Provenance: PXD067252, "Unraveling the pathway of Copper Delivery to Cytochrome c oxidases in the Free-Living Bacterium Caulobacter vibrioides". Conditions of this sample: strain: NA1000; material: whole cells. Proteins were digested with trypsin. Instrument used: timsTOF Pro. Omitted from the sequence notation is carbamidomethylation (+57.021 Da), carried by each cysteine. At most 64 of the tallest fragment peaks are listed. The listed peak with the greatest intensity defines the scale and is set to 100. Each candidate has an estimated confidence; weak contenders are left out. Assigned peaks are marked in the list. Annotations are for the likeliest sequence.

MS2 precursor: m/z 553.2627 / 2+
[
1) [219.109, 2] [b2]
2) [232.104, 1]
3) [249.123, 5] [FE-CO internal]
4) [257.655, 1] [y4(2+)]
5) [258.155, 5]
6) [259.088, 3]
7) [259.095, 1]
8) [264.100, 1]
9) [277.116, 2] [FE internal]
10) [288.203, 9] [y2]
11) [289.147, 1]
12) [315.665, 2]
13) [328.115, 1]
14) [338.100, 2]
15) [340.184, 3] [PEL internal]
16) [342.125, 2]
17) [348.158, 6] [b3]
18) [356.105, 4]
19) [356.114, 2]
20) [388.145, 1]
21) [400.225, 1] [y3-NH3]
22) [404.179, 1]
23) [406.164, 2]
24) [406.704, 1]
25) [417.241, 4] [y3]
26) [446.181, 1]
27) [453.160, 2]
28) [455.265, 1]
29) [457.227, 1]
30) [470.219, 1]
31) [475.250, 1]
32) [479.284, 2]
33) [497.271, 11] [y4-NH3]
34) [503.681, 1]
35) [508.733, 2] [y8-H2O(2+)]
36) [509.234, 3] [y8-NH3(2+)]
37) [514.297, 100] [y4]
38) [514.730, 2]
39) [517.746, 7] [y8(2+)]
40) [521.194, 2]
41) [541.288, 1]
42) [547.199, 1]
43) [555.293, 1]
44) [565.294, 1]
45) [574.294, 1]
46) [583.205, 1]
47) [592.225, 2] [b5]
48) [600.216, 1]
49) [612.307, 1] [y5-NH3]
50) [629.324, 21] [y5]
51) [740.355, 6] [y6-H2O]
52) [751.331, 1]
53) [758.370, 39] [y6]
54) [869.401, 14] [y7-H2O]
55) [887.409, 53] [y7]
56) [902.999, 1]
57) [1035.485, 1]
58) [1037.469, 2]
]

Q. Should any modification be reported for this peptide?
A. No, none.

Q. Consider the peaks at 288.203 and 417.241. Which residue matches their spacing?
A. Peak-to-peak difference 129.038; matches glutamate (E), residue mass 129.043.

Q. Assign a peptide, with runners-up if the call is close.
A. {"AFEEDPELR": "99%"}

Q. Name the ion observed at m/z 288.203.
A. The ion y2 accounts for m/z 288.203: the last 2 residues (LR), charge 1+.

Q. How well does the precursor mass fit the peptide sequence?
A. The expected m/z is 553.2617, making the error +1.9 ppm.